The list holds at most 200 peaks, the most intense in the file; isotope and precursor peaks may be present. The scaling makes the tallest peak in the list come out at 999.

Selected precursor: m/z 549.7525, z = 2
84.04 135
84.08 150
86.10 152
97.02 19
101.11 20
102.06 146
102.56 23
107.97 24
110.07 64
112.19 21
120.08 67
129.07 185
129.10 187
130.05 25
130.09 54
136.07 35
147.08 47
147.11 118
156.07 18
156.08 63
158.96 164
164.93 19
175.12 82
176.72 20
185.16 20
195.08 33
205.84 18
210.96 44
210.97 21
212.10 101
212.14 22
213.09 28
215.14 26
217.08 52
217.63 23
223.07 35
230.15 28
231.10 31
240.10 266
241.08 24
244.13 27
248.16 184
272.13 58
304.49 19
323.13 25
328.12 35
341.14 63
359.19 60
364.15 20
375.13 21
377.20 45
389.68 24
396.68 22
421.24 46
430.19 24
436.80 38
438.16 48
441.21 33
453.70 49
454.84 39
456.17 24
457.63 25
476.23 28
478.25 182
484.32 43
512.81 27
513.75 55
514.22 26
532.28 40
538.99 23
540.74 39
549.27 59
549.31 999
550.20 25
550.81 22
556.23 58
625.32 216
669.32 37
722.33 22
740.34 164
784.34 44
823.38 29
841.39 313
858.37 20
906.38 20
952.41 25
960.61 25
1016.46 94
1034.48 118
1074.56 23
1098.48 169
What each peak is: y1 +K (147.11), y2 +T (248.16), y3 +E (377.20), y4 +T (478.25), y5 +F (625.32), y6 +D (740.34), y7 +T (841.39), y1-H2O (129.10), y1-NH3 (130.09), y2-H2O (230.15), y3-H2O (359.19), y6-H2O (722.33), y7-H2O (823.38), y8-H2O++ (476.23), b2-H2O (240.10), b2-NH3 (241.08), b3-H2O (341.14), b4-H2O (456.17), a1 (102.06), parent-H2O++ (540.74), int TDF (364.15), imm E-H2O (84.04), imm K-NH3 (84.08), imm K (101.11), imm F (120.08)
Peptide matches:
  EQTDFTETK (prob. 99%)
Modifications: none
Molecular formula: C46H71N11O20
Precursor error: +2.5 ppm
Share of listed intensity explained: 40%
Bonds covered: 7 of 8
Organism: Nitrososphaera viennensis
Measured neutral mass: 1097.490 Da

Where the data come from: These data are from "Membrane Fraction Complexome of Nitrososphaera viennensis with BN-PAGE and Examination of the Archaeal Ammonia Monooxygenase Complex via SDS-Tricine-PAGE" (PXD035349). Material from Nitrososphaera viennensis EN76 was analysed. The study characterises the membrane protein complexes of the ammonia-oxidizing archaeon Nitrososphaera viennensis to determine the subunit composition of the ammonia monooxygenase (AMO) complex. Membrane proteins from bioreactor-grown cells were separated by blue native PAGE, and gel bands were analysed by proteomics. The main AMO band was further resolved by SDS-Tricine-PAGE, and an AmoC band was digested with trypsin, chymotrypsin or GluC to distinguish AmoC homologs. Recorded for this sample: strain: EN76; material: membrane fraction; medium: freshwater medium with ammonium chloride and pyruvate; setting: continuous bioreactor culture; extract: n-dodecyl-beta-D-maltoside solubilised membrane proteins, gel bands. Proteolysis was carried out with trypsin. Instrument of acquisition: Q Exactive HF. Fragments with a clear isotope pattern were recalculated as singly charged ions.